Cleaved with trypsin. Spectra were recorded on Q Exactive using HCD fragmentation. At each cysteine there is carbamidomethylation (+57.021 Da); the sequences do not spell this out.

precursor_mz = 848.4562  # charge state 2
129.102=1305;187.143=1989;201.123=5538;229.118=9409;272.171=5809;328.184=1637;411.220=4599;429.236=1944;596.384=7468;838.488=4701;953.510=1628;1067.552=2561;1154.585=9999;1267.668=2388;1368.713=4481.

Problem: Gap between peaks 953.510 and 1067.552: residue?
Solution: The residue matching the gap of 114.042 is asparagine (N), residue mass 114.043.

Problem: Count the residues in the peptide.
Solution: Length: 15 residues.

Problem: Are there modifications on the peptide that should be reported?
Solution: Modifications to report: none.

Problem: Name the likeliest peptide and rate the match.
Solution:
- VEVTISNDNQPVKPR 99%

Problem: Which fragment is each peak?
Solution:
- 1154.59: y10
- 229.12: b2
- 596.38: y5
- 272.17: y2
- 201.12: a2
- 838.49: y7
- 411.22: b4-H2O
- 1368.71: y12
- 1067.55: y9
- 1267.67: y11
- 429.24: b4
- 328.18: b3
- 953.51: y8

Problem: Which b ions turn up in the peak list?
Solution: b2, b3 and b4.

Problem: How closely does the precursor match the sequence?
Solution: Theoretical m/z 848.4549; mass error +1.6 ppm.